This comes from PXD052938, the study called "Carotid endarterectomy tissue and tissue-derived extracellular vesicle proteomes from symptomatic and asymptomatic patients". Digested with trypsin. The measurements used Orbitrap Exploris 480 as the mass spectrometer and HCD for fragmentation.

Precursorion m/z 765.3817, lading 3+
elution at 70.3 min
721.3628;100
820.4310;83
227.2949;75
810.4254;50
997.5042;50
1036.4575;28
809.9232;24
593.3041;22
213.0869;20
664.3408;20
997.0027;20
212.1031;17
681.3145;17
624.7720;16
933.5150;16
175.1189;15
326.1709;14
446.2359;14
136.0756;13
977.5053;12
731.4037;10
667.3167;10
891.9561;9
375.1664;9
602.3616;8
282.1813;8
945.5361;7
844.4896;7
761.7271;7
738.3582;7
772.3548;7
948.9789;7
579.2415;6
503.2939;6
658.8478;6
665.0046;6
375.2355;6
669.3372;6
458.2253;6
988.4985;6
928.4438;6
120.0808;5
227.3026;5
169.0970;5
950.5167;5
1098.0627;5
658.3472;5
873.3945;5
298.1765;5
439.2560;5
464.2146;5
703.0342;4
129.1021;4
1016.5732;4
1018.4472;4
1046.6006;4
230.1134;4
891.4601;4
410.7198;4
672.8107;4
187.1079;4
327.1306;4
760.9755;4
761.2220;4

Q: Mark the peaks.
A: imm F = 120.0808; imm Y = 136.0756; y1+ = 175.1189; b3-H2O+ = 212.1031; internal PD = 213.0869; b3+ = 230.1134; internal PDL = 326.1709; b4-H2O+ = 327.1306; y8++ = 410.7198; internal PDLI = 439.2560; y4+ = 446.2359; b5+ = 458.2253; internal KN[Deamidated]GY = 464.2146; y5+ = 593.3041; b12++ = 624.7720; y6+ = 664.3408; b13++ = 681.3145; y7+ = 721.3628; y8+ = 820.4310; b9+ = 873.3945; y9+ = 933.5150; b10-H2O+ = 1018.4472; b10+ = 1036.4575; y10+ = 1046.6006

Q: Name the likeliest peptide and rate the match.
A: GATDIDKN[Deamidated]GYPDLIVGAFGVDR
Probability: 95%
Also possible: -

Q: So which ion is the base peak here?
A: The signal at m/z 721.3628 is annotated y7+: the last 7 residues (GAFGVDR), charge 1+.

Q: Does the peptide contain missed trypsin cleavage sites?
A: Cleavage did not occur after K7; the total is 1.